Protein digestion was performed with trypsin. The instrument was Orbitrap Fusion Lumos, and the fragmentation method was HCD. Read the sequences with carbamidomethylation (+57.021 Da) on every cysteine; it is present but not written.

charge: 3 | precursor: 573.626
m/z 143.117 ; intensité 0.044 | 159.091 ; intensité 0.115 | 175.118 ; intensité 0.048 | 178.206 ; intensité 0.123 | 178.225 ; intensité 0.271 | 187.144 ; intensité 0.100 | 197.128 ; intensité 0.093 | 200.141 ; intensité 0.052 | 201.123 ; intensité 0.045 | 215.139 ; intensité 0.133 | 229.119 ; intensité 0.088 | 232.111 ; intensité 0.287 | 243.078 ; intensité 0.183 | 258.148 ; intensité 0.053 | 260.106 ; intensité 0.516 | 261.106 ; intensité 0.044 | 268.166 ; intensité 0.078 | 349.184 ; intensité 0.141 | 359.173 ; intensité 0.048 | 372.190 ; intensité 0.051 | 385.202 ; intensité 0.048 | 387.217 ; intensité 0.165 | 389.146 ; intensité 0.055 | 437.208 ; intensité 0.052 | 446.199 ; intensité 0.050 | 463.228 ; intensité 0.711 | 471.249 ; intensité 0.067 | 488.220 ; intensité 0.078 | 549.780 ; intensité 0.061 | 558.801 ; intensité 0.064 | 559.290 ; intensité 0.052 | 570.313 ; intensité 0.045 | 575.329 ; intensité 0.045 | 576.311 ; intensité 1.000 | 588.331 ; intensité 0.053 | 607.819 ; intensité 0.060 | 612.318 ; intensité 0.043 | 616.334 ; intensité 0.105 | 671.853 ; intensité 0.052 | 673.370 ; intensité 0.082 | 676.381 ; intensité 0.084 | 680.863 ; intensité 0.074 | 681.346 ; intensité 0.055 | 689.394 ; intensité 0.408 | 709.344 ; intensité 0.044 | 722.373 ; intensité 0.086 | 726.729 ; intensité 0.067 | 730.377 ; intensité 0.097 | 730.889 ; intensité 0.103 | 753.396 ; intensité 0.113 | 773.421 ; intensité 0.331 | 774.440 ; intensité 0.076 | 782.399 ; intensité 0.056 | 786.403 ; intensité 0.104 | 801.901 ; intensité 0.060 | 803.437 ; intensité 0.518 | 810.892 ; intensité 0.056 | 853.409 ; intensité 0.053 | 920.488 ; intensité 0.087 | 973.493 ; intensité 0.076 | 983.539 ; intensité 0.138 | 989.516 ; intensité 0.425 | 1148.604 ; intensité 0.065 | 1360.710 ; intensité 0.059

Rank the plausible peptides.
{"VCVEK(+114.04)WNLLNSSR": 0.99}

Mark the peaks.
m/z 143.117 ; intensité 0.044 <?> | 159.091 ; intensité 0.115 <W immonium> | 175.118 ; intensité 0.048 <y1> | 178.206 ; intensité 0.123 <?> | 178.225 ; intensité 0.271 <?> | 187.144 ; intensité 0.100 <?> | 197.128 ; intensité 0.093 <?> | 200.141 ; intensité 0.052 <?> | 201.123 ; intensité 0.045 <internal VE-CO> | 215.139 ; intensité 0.133 <?> | 229.119 ; intensité 0.088 <internal VE> | 232.111 ; intensité 0.287 <a2> | 243.078 ; intensité 0.183 <?> | 258.148 ; intensité 0.053 <?> | 260.106 ; intensité 0.516 <b2> | 261.106 ; intensité 0.044 <?> | 268.166 ; intensité 0.078 <?> | 349.184 ; intensité 0.141 <y3> | 359.173 ; intensité 0.048 <b3> | 372.190 ; intensité 0.051 <internal EK(+114.04)> | 385.202 ; intensité 0.048 <?> | 387.217 ; intensité 0.165 <?> | 389.146 ; intensité 0.055 <internal CVE> | 437.208 ; intensité 0.052 <?> | 446.199 ; intensité 0.050 <y4-NH3> | 463.228 ; intensité 0.711 <y4> | 471.249 ; intensité 0.067 <?> | 488.220 ; intensité 0.078 <b4> | 549.780 ; intensité 0.061 <?> | 558.801 ; intensité 0.064 <?> | 559.290 ; intensité 0.052 <y5-NH3> | 570.313 ; intensité 0.045 <?> | 575.329 ; intensité 0.045 <?> | 576.311 ; intensité 1.000 <y5> | 588.331 ; intensité 0.053 <?> | 607.819 ; intensité 0.060 <y9-NH3++> | 612.318 ; intensité 0.043 <?> | 616.334 ; intensité 0.105 <y9++> | 671.853 ; intensité 0.052 <y10-H2O++> | 673.370 ; intensité 0.082 <?> | 676.381 ; intensité 0.084 <?> | 680.863 ; intensité 0.074 <y10++> | 681.346 ; intensité 0.055 <?> | 689.394 ; intensité 0.408 <y6> | 709.344 ; intensité 0.044 <?> | 722.373 ; intensité 0.086 <?> | 726.729 ; intensité 0.067 <?> | 730.377 ; intensité 0.097 <y11++> | 730.889 ; intensité 0.103 <?> | 753.396 ; intensité 0.113 <?> | 773.421 ; intensité 0.331 <?> | 774.440 ; intensité 0.076 <?> | 782.399 ; intensité 0.056 <?> | 786.403 ; intensité 0.104 <y7-NH3> | 801.901 ; intensité 0.060 <y12-NH3++> | 803.437 ; intensité 0.518 <y7> | 810.892 ; intensité 0.056 <?> | 853.409 ; intensité 0.053 <?> | 920.488 ; intensité 0.087 <?> | 973.493 ; intensité 0.076 <?> | 983.539 ; intensité 0.138 <?> | 989.516 ; intensité 0.425 <y8> | 1148.604 ; intensité 0.065 <?> | 1360.710 ; intensité 0.059 <y10>

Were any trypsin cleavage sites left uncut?
Count: 0.

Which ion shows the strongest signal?
The signal at m/z 576.311 corresponds to y5, namely the last 5 residues (LNSSR), charge 1+.

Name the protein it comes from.
Eukaryotic elongation factor 2 kinase (EEF2K, O00418), residues 481 to 493.